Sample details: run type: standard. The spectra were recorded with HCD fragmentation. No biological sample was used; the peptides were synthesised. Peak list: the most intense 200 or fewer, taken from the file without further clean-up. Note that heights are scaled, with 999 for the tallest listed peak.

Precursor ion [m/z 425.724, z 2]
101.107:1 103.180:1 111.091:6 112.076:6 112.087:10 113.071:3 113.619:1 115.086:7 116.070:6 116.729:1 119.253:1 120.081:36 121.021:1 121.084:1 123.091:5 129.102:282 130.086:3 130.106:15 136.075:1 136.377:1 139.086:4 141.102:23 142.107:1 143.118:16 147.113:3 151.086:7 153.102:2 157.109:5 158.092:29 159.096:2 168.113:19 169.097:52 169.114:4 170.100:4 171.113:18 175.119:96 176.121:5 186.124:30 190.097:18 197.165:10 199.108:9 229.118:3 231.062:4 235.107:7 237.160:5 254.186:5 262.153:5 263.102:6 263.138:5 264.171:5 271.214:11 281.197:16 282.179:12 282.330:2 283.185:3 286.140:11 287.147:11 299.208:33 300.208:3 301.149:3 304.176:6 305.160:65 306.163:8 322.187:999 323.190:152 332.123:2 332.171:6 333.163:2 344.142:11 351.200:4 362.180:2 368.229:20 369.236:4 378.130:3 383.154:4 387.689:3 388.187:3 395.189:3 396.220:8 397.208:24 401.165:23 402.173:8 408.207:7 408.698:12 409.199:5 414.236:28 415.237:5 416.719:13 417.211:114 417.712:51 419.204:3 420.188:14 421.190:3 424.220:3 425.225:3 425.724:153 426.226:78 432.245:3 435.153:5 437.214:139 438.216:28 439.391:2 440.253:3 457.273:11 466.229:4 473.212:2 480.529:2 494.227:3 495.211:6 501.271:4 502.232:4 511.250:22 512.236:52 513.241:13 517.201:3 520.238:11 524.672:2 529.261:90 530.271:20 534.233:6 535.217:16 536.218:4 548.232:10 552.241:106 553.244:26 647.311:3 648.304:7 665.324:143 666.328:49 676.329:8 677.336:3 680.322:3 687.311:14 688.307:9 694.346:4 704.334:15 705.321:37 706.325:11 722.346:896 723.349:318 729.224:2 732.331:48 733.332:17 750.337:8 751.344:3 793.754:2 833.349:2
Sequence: KGLDDFR [99%]
Mods: none
Molecular formula: C37H59N11O12
Calculated mass: 849.4345 Da
Neutral mass: 849.433 Da
Stretches of unproven order: none
Assignments: 322.187: y2, 722.346: y6, 723.349: y6 isotope, 425.724: precursor++, 323.190: y2 isotope, 665.324: y5, 437.214: y3, 417.211: precursor-NH3++, 552.241: y4, 175.119: y1, 529.261: b5, 426.226: precursor++ isotope, 305.160: y2-NH3, 512.236: b5-NH3, 169.097: b2-NH3, 417.712: precursor-NH3++ isotope, 666.328: y5 isotope, 705.321: y6-NH3, 120.081: Imm-F, 299.208: b3, 186.124: b2, 158.092: y1-NH3, 438.216: y3 isotope, 414.236: b4, 553.244: y4 isotope, 397.208: b4-NH3, 401.165: int(GLDD), 511.250: b5-H2O, 168.113: b2-H2O, 171.113: int(GL), 281.197: b3-H2O, 143.118: int(GL-CO), 535.217: y4-NH3, 704.334: y6-H2O, 420.188: y3-NH3, 416.719: precursor-H2O++, 513.241: b5-NH3 isotope, 282.179: b3-NH3, 286.140: int(GLD), 271.214: a3, 344.142: int(LDD), 706.325: y6-NH3 isotope, 112.087: Imm-R-NH3, 199.108: b4-NH3++, 306.163: y2-NH3 isotope, 396.220: b4-H2O, 676.329: b6, 648.304: y5-NH3, 235.107: int(DF-CO), 263.102: int(DF), 534.233: y4-H2O, 304.176: y2-H2O, 157.109: y1-H2O, 176.121: y1 isotope, 415.237: b4 isotope, 536.218: y4-NH3 isotope, 231.062: int(DD), 170.100: b2-NH3 isotope, 378.130: int(DDF), 229.118: int(LD), 300.208: b3 isotope, 647.311: y5-H2O, 283.185: b3-NH3 isotope, 677.336: b6 isotope, 419.204: y3-H2O, 421.190: y3-NH3 isotope, 333.163: y5++, 159.096: y1-NH3 isotope, 121.084: Imm-F isotope, 101.107: a1